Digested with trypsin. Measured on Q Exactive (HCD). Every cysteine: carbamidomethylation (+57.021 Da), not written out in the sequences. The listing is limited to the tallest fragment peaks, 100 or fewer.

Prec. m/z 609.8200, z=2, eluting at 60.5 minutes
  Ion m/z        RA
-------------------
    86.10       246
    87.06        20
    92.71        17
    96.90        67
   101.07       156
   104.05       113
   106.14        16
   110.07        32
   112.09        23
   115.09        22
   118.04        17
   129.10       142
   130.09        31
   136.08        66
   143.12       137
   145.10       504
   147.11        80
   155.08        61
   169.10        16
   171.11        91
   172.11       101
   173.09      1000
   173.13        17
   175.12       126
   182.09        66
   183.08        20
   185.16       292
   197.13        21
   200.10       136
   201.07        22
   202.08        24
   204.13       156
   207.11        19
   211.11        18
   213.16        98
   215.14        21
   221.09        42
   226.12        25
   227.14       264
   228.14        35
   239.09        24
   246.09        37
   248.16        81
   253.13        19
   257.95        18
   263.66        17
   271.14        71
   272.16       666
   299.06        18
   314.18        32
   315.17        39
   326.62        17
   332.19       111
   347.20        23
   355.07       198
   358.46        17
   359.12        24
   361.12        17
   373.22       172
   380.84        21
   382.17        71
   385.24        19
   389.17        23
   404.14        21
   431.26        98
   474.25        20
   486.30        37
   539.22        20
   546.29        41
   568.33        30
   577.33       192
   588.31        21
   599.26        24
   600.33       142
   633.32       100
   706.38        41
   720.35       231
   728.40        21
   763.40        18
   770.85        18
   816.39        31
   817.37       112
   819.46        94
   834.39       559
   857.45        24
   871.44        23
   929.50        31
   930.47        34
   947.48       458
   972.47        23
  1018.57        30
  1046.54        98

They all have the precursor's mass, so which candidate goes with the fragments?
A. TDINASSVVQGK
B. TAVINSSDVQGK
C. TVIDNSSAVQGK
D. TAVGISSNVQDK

Choice B (TAVINSSDVQGK). Matched b and y ions per candidate: 4 for A, 14 for B, 4 for C and 6 for D.

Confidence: 99%
Interpreted peaks:
173.09  b2
272.16  b3
834.39  y8
145.10  a2
947.48  y9
185.16  int. VI-CO
86.10  imm L/I
720.35  y7
101.07  imm Q
204.13  y2
129.10  y1-H2O
143.12  int. AV-CO
817.37  y8-NH3
332.19  y3
633.32  y6
213.16  int. VI
431.26  y4
1046.54  y10
171.11  int. AV
147.11  y1
155.08  b2-H2O
546.29  y5
315.17  y3-NH3
228.14  int. IN
314.18  y3-H2O
816.39  y8-H2O
130.09  y1-NH3
202.08  int. NS
389.17  int. SSDV
404.14  int. NSSD
87.06  imm N
474.25  y9++
385.24  b4